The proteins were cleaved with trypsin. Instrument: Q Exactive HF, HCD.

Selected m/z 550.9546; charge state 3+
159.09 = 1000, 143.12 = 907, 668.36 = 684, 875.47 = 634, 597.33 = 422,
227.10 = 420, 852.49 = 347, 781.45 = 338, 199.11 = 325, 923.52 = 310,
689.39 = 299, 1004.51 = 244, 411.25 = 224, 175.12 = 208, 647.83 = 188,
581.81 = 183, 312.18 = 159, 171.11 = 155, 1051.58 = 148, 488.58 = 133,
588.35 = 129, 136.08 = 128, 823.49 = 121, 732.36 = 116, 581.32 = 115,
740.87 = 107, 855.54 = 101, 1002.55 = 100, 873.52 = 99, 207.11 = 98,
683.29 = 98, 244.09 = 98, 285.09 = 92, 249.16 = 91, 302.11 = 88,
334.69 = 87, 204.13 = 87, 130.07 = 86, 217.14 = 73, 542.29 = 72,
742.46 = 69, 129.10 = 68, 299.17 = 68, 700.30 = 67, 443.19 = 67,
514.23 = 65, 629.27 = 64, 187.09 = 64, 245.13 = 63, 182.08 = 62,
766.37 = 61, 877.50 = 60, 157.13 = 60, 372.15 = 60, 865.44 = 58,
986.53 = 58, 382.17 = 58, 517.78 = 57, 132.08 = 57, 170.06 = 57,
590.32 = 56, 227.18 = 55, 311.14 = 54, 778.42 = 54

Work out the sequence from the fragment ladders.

Precursor m/z 550.9546, charge 3+, neutral mass 1649.842 Da.

Starting from water plus a proton (19.018), the y series reads from the C-terminus:
y1 175.12: +156.10 = R
y2 312.18: +137.06 = H
y3 411.25: +99.07 = V
y4 597.33: +186.08 = W
y5 668.36: +71.03 = A
y6 781.45: +113.09 = L/I
y7 852.49: +71.04 = A
y8 923.52: +71.03 = A
y9 1051.58: +128.06 = Q
From the final y ion to the full peptide (MH+): 599.27 = a gap of unknown composition

Reading, N- to C-terminus: [gap 599.27]QAALAWVHR (unresolved stretches are given as masses). Mass does not tell L from I, so L stands for either.

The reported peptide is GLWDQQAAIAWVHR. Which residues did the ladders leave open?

GLWDQ weighs 599.270, for the gap of 599.27.
The whole peptide comes to 1649.843 Da, against 1649.842 measured.

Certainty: firm, 99%
Fragment ions:
  175.12 y1+
  312.18 y2+
  411.25 y3+
  597.33 y4+
  299.17 y4++
  668.36 y5+
  334.69 y5++
  781.45 y6+
  852.49 y7+
  923.52 y8+
  1051.58 y9+
  590.32 y10++
  647.83 y11++
  740.87 y12++
  171.11 b2+
  517.78 y9-NH3++
  581.81 y10-NH3++
  732.36 y12-NH3++
  143.12 a2+
  244.09 DQ internal
  302.11 WD internal
  372.15 DQQ internal
  443.19 DQQA internal
  159.09 immonium W